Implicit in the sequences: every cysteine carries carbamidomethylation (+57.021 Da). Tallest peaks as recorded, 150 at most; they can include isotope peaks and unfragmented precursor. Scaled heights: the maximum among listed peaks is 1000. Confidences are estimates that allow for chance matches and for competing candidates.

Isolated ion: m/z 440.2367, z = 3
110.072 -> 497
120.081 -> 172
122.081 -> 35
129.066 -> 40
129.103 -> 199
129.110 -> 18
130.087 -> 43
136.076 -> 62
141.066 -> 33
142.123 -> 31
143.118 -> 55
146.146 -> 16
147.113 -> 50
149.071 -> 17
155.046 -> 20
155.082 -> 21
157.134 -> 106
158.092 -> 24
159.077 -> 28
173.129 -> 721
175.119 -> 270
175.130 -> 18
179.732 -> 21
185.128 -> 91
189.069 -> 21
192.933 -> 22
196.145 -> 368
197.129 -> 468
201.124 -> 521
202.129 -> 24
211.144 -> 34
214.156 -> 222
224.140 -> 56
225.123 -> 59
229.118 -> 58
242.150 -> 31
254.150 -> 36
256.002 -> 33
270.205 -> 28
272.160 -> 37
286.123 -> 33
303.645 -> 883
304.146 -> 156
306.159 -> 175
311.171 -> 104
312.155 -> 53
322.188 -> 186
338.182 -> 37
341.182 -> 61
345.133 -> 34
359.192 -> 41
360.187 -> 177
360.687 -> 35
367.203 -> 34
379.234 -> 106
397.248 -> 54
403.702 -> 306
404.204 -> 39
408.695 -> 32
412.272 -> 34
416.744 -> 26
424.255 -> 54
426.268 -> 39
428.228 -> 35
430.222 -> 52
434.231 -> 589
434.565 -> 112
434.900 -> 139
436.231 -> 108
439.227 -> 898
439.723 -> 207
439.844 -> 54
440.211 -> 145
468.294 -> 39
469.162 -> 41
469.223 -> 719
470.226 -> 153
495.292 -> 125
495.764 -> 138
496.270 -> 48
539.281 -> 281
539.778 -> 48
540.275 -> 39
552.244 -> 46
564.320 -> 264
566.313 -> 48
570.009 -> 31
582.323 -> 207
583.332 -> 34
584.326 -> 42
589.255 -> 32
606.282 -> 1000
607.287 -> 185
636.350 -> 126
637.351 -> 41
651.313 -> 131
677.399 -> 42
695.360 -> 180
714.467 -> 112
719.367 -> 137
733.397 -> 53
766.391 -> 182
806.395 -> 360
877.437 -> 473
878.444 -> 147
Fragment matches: y1 (175.119); y2 (306.159); y3 (469.223); y4 (606.282); y4++ (303.645); y5 (719.367); y5++ (360.187); y6 (806.395); y6++ (403.702); y7 (877.437); y8++ (495.764); y9++ (539.281); b2 (242.150); y1-NH3 (158.092); y4-NH3 (589.255); b2-H2O (224.140); b2-NH3 (225.123); b3-H2O (311.171); b3-NH3 (312.155); b4-H2O (424.255); b5-H2O (495.292); b6-H2O (582.323); a2 (214.156); p-H2O+++ (434.231); internal AS-H2O (141.066); internal LA-CO (157.134); internal AS (159.077); internal LS-CO (173.129); internal LA (185.128); internal LS (201.124); internal SLA-H2O (254.150); internal SLA (272.160); internal SIH (338.182); internal SLAS (359.192); immonium H (110.072); immonium Y (136.076); internal LS 13C (202.129); y4++ 13C (304.146); y5++ 13C (360.687); y6++ 13C (404.204); p-H2O+++ 13C (434.565); p-H2O+++ 13C2 (434.900); y3 13C (470.226); y8++ 13C (496.270); y9++ 13C (539.778); y9++ 13C2 (540.275); b6-H2O 13C (583.332); y4 13C (607.287); y7 13C (878.444)
Possible sequences:
1. QLSLASIHYMR (99%)
Calculated monoisotopic mass: 1317.6863 Da
Mass error: +1.5 ppm
Protein match: Intraflagellar transport protein 56 (IFT56, A0AVF1)
Residues whose order the peaks leave open: Q1-L2

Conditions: The sample is from Homo sapiens. The peptide ions were fragmented by HCD.